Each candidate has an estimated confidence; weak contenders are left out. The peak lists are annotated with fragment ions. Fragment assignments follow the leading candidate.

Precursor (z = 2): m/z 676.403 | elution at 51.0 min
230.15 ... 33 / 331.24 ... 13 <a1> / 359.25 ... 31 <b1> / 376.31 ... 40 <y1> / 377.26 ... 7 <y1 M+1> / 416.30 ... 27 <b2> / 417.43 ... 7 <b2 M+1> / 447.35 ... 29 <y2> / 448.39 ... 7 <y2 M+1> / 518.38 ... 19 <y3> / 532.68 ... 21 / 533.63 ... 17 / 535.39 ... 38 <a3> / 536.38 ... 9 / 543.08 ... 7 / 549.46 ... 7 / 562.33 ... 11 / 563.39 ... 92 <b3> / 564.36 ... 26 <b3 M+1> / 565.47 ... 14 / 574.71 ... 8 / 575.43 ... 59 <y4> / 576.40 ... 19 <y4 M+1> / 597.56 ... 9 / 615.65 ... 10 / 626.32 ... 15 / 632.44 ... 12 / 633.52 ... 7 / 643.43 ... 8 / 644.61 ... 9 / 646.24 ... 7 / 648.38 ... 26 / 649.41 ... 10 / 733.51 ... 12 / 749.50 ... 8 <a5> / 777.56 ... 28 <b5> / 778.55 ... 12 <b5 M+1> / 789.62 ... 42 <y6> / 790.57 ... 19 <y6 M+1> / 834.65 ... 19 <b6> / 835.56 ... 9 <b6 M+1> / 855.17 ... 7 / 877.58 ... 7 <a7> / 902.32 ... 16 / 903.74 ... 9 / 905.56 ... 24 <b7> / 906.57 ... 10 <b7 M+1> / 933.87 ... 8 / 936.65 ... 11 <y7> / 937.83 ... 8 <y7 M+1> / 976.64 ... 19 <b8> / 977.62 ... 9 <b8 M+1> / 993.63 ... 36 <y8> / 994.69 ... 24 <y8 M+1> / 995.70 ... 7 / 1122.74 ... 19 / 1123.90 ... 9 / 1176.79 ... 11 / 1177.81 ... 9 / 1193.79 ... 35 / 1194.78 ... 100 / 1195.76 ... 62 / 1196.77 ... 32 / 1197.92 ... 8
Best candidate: [TMT6plex]-EGFLTGAAK[TMT6plex]
Reliability: 99%
Competing matches: n/a
Modified residues: a TMT 6/10/11-plex tag on the N-terminus and a TMT 6/10/11-plex tag on K9 | Molecular formula: C56[13C]8H104N12[15N]2O17 | Cleavages seen: 7 of 8 | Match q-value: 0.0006 | From protein: Uncharacterized protein (PECAL_1P12210, A0A8J2S7S2) | Position in protein: 151-159 | Observed mass: 1350.791 Da | Order not shown by the fragments: L4-T5

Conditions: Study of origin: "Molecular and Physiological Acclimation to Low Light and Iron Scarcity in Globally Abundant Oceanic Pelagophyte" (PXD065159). Species sampled: Pelagomonas calceolata. Conditions of this sample: strain: CCMP1756; material: cells; medium: Aquil synthetic seawater; mixed conditions: iron replete, deplete and resupply at high and low light, day and night, plus pooled reference; fraction: 4. The proteins underwent trypsin digestion. For these measurements the instrument was LTQ Orbitrap Velos and fragmentation was done by CID. Fragments were measured at unit resolution, so match them within 0.5 m/z.